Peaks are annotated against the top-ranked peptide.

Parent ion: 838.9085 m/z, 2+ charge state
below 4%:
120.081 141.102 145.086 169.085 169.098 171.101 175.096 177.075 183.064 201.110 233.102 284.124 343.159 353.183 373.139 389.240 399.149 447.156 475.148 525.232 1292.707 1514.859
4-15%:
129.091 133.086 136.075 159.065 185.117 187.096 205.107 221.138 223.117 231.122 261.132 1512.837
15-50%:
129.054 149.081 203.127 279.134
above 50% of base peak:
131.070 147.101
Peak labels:
  389.24 y(3)
  169.10 b(2)
  284.12 b(3)
  399.15 b(4)
  141.10 a(2)
  136.08 immonium Y
Candidate peptides:
- PADDGGAEIEGYILEK [uncertain, 40%]

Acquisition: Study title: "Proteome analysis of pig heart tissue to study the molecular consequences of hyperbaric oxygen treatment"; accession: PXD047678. Material from Sus scrofa domesticus was analysed. Heart tissue minced, Triton X-100 extraction into pellet (myofilaments) and supernatant, SDS solubilisation, FASP digestion, C18/SCX stage-tip fractionation; nanoLC-MS/MS on Q Exactive, C18 column, data-dependent acquisition, positive mode. The sample: material: heart tissue (left ventricle); treatment: control (normobaric ventilation); extract: Triton X-100 soluble supernatant. Cleaved with trypsin. The fragmentation method was HCD, and the measurements were made on Q Exactive.